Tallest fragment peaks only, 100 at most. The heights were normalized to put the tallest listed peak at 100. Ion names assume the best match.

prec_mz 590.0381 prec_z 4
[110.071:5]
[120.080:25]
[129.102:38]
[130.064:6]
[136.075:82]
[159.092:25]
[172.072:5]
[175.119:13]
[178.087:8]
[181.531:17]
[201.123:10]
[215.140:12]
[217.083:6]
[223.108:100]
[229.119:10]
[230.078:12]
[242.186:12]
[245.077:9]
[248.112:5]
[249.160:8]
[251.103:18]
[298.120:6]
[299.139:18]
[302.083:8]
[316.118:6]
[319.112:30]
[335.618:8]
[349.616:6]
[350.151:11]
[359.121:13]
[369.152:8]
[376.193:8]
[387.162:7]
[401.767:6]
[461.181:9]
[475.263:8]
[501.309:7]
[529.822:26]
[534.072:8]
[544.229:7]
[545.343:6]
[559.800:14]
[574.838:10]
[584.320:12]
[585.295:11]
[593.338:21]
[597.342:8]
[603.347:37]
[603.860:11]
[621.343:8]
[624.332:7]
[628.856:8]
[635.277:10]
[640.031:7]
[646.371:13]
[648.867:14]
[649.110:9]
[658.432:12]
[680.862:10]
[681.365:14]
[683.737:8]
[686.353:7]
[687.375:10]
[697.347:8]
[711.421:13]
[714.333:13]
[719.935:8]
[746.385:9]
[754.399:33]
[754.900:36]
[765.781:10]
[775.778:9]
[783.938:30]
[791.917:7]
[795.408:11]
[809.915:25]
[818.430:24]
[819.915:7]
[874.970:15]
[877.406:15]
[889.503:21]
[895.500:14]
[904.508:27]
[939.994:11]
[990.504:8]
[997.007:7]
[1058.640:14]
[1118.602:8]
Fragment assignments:
- 120.080: immonium F
- 136.075: immonium Y
- 159.092: immonium W
- 175.119: y1
- 223.108: a2
- 251.103: b2
- 359.121: internal NDE
- 559.800: y8++
- 635.277: y4
- 680.862: y10++
- 681.365: y10++ iso1
- 754.399: y11++
- 754.900: y11++ iso1
- 809.915: y12-NH3++
- 818.430: y12++
- 874.970: y13++
- 877.406: y6
- 990.504: y7
- 997.007: y15++
- 1118.602: y8
Peptide call: SYNDELQFLEKINKNC[+57.0215]WR [almost certain, 99%]
Modified residues: carbamidomethylation on C16 | Chemical formula: C104H157N29O32S | Explained intensity: 39% | Protein match: RNA-splicing ligase RtcB homolog (RTCB, Q9Y3I0) | Protein's organism: Homo sapiens | Observed mass: 2356.123 Da | Residues the ladder does not order: S1-Y2, D4-E5, L9-E10, N13-K14, N15-W17

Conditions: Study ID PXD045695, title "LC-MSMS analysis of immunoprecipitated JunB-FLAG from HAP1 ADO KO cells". The sample derives from Homo sapiens. Flag-Trap immunoprecipitation of JUNB-FLAG, on-bead reduction (DTT), alkylation (chloroacetamide), overnight Arg-C digestion, C18 desalting; nanoLC (Ultimate 3000, EASY-spray) coupled to Orbitrap Eclipse, label-free DDA. Fragmentation by HCD; spectra measured on Orbitrap Eclipse.